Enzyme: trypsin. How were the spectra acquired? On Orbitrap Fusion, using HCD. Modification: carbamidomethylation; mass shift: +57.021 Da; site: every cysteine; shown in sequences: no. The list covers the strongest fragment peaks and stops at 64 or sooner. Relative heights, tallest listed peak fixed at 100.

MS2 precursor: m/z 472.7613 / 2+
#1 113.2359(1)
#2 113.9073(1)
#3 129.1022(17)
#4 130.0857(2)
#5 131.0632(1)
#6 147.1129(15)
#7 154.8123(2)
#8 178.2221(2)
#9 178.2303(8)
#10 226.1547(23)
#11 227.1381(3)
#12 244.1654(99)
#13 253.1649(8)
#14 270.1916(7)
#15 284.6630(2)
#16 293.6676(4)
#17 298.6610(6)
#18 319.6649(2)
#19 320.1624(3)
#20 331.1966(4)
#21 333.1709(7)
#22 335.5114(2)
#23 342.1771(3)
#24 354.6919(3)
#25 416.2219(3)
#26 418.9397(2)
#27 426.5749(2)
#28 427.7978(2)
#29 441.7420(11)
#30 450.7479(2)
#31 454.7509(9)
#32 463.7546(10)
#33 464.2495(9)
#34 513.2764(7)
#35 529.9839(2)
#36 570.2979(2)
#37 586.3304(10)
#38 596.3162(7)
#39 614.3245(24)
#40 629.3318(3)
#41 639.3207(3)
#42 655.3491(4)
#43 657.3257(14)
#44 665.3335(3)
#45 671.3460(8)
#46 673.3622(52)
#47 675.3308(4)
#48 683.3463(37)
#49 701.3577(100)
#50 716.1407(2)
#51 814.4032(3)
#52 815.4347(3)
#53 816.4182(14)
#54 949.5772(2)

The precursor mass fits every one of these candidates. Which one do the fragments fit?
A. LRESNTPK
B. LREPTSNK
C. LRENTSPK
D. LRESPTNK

Choice C, LRENTSPK. The b and y ion matches total 6 for A, 4 for B, 9 for C and 4 for D.

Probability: 0.99
Peaks accounted for: 129.1022: y1-18, 130.0857: y1-17, 147.1129: y1, 226.1547: y2-18, 227.1381: y2-17, 244.1654: y2, 253.1649: b2-17, 270.1916: b2, 298.6610: b5-18^2, 331.1966: y3, 342.1771: b6-18^2, 416.2219: y7^2, 463.7546: prec-18^2, 464.2495: prec-17^2, 513.2764: b4, 586.3304: a5, 596.3162: b5-18, 614.3245: b5, 657.3257: y6-18, 673.3622: a6, 675.3308: y6, 683.3463: b6-18, 701.3577: b6, 814.4032: y7-17